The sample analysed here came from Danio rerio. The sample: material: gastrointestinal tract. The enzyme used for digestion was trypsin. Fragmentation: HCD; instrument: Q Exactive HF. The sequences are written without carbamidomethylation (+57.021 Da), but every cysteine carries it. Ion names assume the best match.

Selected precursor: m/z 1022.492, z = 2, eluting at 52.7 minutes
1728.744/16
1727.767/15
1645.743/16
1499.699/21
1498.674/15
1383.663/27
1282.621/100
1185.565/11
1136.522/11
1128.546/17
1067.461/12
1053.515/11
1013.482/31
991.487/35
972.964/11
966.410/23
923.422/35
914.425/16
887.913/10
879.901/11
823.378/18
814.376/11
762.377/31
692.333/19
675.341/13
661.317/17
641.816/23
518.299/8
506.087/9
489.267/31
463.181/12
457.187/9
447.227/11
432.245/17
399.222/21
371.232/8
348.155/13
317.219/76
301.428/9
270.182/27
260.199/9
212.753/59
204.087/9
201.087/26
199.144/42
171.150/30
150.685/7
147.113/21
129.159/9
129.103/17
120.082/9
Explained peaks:
147.11  y1
260.20  y2
317.22  y3
432.25  y4
489.27  y5
675.34  y6
991.49  y9
1128.55  y10
1185.57  y11
1383.66  y13
692.33  y13++
1498.67  y14
1645.74  y15
823.38  y15++
887.91  y16++
923.42  y17++
972.96  y18++
199.14  b2
270.18  b3
399.22  b4
661.32  b6
762.38  b7
1053.52  b10
1282.62  b12
641.82  b12++
1727.77  b16
129.10  y1-H2O
814.38  y15-H2O++
914.43  y17-H2O++
1136.52  b11-H2O
171.15  a2
371.23  a4
1013.48  prec-H2O++
201.09  int AE
348.16  int AEF
447.23  int VAEF
463.18  int AEFD
120.08  immonium F
Best match: VVAEFDTPGHTQSWGN[Deamidated]GIK (very strong)
Elemental formula: C91H134N24O30; Calculated monoisotopic mass: 2042.9698 Da; Backbone bonds with an ion: 17 of 18; Observed mass: 2042.969 Da